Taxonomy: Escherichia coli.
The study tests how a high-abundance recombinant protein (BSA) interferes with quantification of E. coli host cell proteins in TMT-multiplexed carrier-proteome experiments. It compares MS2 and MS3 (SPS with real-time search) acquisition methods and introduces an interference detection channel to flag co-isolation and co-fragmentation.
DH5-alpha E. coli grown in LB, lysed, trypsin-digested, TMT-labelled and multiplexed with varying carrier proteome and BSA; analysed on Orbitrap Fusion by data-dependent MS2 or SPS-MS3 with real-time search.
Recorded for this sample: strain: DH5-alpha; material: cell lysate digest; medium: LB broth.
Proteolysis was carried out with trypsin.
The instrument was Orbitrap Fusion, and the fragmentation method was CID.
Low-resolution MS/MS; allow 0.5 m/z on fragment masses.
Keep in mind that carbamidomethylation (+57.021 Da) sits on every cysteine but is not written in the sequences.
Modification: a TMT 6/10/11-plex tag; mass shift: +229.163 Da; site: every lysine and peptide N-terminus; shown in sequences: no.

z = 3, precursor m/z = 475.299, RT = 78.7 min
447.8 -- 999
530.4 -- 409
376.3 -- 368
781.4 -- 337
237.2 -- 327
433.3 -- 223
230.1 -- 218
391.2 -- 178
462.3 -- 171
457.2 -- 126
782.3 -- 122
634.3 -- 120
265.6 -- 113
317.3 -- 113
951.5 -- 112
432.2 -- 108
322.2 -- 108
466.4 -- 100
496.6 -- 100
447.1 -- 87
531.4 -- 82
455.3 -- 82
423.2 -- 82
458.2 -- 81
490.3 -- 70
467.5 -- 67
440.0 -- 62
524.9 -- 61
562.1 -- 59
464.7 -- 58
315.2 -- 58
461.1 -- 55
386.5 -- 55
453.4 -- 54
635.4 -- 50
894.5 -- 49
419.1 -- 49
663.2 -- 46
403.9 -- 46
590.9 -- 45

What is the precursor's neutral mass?
(m/z − 1.00728) × 3 = 1422.875 Da.

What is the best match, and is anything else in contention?
#1 SGFIFIGPK | 99%

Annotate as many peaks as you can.
y1+ = 376.3; y2++ = 237.2; y3+ = 530.4; y3++ = 265.6; y4++ = 322.2; b1+ = 317.3; b4+ = 634.3; b5+ = 781.4; b5++ = 391.2; b6+ = 894.5; b6++ = 447.8; b7+ = 951.5; b8++ = 524.9; y2-H2O+ = 455.3; y3+ iso1 = 531.4; b4+ iso1 = 635.4; b5+ iso1 = 782.3

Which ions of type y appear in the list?
y1, y2, y3 and y4.

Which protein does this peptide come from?
Biotin carboxylase (accC, Q8X9B6), residues 98 to 106.

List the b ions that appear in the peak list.
b1, b4, b5, b6, b7 and b8.

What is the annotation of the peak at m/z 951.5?
The peak at m/z 951.5 is assigned to b7+, which represents the first 7 residues (SGFIFIG), charge 1+.